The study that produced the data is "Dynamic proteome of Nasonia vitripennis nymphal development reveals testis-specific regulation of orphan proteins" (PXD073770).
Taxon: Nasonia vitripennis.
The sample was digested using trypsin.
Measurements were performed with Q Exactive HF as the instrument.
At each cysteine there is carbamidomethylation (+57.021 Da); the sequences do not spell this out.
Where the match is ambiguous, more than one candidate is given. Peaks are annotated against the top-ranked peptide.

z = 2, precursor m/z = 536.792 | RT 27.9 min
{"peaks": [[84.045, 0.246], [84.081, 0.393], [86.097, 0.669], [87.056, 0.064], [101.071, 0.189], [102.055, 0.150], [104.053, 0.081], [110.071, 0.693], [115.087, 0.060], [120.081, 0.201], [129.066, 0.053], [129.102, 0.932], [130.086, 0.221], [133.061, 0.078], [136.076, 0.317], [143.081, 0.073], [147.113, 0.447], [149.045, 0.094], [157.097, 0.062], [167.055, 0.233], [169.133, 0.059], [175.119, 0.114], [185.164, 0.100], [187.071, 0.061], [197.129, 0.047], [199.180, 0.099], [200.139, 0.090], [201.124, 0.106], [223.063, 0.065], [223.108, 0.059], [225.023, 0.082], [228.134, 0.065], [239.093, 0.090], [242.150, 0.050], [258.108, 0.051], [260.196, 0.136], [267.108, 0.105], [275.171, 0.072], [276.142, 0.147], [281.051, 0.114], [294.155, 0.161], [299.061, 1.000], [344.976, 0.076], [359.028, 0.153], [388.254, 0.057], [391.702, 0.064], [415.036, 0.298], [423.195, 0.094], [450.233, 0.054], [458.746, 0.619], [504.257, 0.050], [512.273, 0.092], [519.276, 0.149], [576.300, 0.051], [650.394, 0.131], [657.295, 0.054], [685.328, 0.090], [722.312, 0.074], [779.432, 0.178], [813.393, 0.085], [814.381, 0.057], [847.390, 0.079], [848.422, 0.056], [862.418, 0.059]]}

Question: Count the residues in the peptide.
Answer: It has 9 residues.

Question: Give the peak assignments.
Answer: y1 +K (147.113) | y2 +L (260.196) | y3 +Q (388.254) | y5 +YV (650.394) | y6 +E (779.432) | y7++ +H (458.746) | b2 +GV (157.097) | b3 +H (294.155) | b4 +E (423.195) | b6 +YV (685.328) | b7 +Q (813.393) | y1-NH3 (130.086) | y7-NH3++ (450.233) | b3-H2O (276.142) | a2 (129.102) | internal-VQ-CO (200.139) | internal-VQ (228.134) | internal-QL (242.150) | internal-HE (267.108) | immonium E-H2O (84.045) | immonium K-NH3 (84.081) | immonium L/I (86.097) | immonium Q (101.071) | immonium E (102.055) | immonium H (110.071) | immonium Y (136.076)

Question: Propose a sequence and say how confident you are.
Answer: {"GVHEYVQLK": "99%"}

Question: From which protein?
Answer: Twinfilin (100123226, A0A7M7GCZ9), residues 197 to 205.

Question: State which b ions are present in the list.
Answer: b2, b3, b4, b6 and b7.